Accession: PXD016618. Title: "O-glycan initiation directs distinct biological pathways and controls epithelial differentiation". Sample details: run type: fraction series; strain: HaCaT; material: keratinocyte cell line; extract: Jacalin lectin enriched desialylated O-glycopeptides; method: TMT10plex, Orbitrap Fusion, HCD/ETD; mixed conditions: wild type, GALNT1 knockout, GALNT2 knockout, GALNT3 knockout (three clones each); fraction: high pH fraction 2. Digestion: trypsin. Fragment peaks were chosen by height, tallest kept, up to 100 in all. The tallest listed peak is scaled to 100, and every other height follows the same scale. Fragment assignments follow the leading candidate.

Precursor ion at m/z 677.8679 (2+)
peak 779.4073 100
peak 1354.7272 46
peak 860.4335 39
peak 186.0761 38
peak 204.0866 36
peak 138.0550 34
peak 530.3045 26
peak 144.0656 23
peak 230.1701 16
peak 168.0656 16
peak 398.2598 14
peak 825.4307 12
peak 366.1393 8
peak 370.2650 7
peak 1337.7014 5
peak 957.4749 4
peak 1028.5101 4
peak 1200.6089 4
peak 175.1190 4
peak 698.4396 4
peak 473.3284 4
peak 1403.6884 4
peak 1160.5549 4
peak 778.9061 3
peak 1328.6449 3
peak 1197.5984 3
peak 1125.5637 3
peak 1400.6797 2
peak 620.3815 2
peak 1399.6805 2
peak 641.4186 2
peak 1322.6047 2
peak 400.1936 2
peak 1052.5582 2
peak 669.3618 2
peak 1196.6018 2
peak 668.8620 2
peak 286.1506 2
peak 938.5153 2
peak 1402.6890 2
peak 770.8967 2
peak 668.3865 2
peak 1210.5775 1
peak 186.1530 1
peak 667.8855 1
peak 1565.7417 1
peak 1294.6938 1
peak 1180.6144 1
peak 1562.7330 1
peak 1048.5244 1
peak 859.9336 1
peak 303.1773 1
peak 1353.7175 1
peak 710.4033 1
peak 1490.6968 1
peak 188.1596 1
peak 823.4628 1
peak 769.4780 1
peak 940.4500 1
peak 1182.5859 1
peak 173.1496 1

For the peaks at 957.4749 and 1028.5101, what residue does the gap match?
The difference is 71.0352, which corresponds to alanine (A), residue mass 71.0371.

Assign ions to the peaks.
175.1190 is y1 +R; 303.1773 is y2 +Q; 530.3045 is y4 +LN; 957.4749 is y8; 1028.5101 is y9 +A; 398.2598 is b2 +[TMT6plex]-PA; 710.4033 is b5 +PSQ; 825.4307 is b6 +D; 938.5153 is b7 +L; 1052.5582 is b8 +N; 1180.6144 is b9 +Q; 286.1506 is y2-NH3; 400.1936 is y3-NH3; 940.4500 is y8-NH3; 370.2650 is a2; 668.8620 is p-H2O²⁺; 1354.7272 is p; 230.1701 is tag ion; 669.3618 is p-H2O²⁺ isotope

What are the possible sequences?
[TMT6plex]-PAPSQDLNQR, 99%

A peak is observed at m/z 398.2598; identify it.
The signal at m/z 398.2598 corresponds to b2, namely the first 2 residues (PA), charge 1+.

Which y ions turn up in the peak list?
y1, y2, y4, y8 and y9.

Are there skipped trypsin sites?
Zero.